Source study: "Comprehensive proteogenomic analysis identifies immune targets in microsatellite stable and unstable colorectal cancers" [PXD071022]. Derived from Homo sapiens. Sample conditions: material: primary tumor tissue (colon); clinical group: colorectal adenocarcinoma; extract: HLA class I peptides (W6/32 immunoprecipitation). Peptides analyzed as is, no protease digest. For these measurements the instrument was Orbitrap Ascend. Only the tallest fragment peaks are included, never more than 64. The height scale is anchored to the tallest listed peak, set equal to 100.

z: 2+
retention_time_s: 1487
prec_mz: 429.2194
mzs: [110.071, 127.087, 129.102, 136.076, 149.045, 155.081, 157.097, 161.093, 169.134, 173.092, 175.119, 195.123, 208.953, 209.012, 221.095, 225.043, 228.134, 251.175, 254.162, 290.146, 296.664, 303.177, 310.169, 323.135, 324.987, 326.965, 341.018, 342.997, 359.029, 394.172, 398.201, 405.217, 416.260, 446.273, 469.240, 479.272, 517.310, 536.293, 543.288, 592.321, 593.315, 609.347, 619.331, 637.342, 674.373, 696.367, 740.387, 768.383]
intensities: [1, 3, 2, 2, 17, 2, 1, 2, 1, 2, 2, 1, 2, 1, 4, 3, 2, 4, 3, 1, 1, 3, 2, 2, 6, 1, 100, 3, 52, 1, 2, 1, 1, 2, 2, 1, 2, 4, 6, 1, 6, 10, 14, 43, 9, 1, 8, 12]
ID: RPGPAGTMA
Reliability: 99%
Mods: none | Precursor error: +2.0 ppm | Explained intensity: 29% | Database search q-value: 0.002
Peak annotations: y2 at 221.095, b2 at 254.162, b7-H2O 2+ at 310.169, b5 at 479.272, b6 at 536.293, a7 at 609.347, b7-H2O at 619.331, b7 at 637.342, a8 at 740.387, b8 at 768.383